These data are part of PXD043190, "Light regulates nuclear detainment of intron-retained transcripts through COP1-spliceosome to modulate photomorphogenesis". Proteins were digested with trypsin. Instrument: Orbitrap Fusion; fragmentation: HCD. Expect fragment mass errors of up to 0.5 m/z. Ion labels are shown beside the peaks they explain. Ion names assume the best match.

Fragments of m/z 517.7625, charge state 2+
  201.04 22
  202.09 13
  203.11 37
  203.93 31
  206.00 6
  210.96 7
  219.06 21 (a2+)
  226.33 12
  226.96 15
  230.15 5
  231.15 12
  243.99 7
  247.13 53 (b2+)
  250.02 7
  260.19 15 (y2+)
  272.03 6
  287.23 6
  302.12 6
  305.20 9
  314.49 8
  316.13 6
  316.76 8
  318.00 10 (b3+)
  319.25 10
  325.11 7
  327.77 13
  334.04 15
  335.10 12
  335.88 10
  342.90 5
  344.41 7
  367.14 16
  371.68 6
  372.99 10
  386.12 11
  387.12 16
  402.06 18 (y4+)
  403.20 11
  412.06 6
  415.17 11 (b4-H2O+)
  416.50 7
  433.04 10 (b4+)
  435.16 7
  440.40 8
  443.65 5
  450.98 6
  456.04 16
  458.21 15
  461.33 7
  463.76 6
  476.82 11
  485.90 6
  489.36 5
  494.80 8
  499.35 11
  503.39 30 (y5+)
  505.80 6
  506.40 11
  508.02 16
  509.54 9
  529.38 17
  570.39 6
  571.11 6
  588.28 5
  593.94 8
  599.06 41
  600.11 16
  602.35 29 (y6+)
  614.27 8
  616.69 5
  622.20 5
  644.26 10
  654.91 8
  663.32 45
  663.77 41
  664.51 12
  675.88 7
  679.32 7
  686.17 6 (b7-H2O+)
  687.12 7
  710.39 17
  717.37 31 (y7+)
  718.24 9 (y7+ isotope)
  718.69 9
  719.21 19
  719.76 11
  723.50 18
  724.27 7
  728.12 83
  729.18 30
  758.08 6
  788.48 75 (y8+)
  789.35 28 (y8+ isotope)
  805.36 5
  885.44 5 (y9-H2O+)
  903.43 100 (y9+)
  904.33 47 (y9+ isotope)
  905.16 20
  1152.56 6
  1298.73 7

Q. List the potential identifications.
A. {"MDADVTAALK": 0.99}